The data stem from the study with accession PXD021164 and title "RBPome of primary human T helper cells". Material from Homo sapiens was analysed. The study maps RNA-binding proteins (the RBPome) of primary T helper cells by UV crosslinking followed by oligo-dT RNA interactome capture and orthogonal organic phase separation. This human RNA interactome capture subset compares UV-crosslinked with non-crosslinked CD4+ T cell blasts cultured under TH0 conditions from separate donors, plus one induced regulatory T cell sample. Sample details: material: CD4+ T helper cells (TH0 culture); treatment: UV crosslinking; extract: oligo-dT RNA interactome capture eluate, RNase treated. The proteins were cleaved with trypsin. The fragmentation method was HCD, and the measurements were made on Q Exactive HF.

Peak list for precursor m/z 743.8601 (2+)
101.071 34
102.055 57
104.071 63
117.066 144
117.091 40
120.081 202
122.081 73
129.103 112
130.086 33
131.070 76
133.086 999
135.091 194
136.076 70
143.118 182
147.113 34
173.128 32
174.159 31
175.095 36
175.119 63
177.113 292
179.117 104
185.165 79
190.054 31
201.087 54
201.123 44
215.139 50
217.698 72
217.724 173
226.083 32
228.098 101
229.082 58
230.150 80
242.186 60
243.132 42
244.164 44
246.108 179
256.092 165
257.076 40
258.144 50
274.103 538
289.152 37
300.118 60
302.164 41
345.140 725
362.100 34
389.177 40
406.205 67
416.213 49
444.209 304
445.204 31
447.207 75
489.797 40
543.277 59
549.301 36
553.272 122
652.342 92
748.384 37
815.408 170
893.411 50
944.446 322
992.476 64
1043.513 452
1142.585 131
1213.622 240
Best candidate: (cam)-SEAVVEYVFSGSR (60%); or SE(cam)AVVEYVFSGSR (15%)
The doubt is over which residue is modified.
Fragment matches for the first candidate: 345.140 is b3 | 274.103 is b2 | 1043.513 is y9 | 944.446 is y8 | 444.209 is b4 | 1213.622 is y11 | 120.081 is imm. F | 246.108 is a2 | 815.408 is y7 | 256.092 is b2-H2O | 117.066 is a1 | 1142.585 is y10 | 553.272 is y5 | 652.342 is y6 | 136.076 is imm. Y | 406.205 is y4 | 175.119 is y1 | 543.277 is b5 | 102.055 is imm. E | 201.087 is int EA | 416.213 is a4 | 389.177 is y4-NH3